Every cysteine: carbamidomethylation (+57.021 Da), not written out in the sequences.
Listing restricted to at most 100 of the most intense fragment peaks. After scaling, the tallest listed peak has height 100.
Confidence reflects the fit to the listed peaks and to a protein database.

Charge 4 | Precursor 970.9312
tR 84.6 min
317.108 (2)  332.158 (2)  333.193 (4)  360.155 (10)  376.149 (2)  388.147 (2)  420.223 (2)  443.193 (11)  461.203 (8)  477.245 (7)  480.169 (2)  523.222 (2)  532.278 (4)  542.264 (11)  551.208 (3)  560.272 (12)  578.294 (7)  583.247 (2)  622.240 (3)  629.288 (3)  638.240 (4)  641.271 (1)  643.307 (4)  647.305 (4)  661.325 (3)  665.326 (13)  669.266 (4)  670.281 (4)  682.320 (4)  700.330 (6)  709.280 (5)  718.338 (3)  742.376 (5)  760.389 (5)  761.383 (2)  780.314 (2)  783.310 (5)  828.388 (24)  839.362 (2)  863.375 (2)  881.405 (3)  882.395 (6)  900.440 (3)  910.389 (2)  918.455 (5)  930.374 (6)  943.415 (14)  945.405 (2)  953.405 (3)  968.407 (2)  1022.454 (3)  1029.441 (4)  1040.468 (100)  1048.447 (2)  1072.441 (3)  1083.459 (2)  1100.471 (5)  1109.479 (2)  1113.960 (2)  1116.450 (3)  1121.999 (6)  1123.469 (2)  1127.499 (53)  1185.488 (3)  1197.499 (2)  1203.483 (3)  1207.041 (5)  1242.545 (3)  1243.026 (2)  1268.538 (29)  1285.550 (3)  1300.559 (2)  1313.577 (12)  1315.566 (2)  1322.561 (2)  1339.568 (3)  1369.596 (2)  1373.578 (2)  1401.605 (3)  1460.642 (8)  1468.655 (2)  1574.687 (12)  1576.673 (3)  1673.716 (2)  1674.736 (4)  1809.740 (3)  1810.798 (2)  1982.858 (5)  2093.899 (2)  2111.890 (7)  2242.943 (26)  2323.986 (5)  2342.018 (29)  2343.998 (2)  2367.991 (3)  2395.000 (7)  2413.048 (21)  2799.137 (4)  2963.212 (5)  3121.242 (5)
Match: VTPDFTVSAYSDNAAVMEGDHVNFWSPDYSTGSWK
Estimated confidence: almost certain
Error: -1.1 ppm | Share of listed intensity explained: 67% | Bond coverage: 23 of 34 | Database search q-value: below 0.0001 | Taxon: Sordaria macrospora | Order not shown by the fragments: V1-F5, S8-A9, Y10-N13, G19-D20, H21-V22, W34-K35
Fragment matches: 317.108 [internal-SDN] | 333.193 [y2] | 360.155 [internal-PDF] | 376.149 [internal-PDY] | 388.147 [internal-SDNA] | 420.223 [y3] | 461.203 [internal-TPDF] | 477.245 [y4] | 480.169 [internal-YSDN] | 532.278 [a5] | 542.264 [b5-H2O] | 560.272 [b5] | 578.294 [y5] | 643.307 [b6-H2O] | 647.305 [y6-H2O] | 661.325 [b6] | 665.326 [y6] | 742.376 [b7-H2O] | 760.389 [b7] | 828.388 [y7] | 900.440 [b9-H2O] | 918.455 [b9] | 943.415 [y8] | 1022.454 [y9-H2O] | 1040.468 [y9] | 1109.479 [y10-H2O] | 1127.499 [y10] | 1207.041 [y21²⁺] | 1242.545 [y22²⁺] | 1313.577 [y11] | 1460.642 [y12] | 1468.655 [b14] | 1574.687 [y13] | 1810.798 [y15] | 1982.858 [y17] | 2093.899 [y18-H2O] | 2111.890 [y18] | 2242.943 [y19] | 2323.986 [y20-H2O] | 2342.018 [y20] | 2413.048 [y21]

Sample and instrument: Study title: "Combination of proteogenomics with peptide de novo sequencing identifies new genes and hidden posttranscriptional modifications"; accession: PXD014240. The specimen is from Sordaria macrospora. The protease here was trypsin.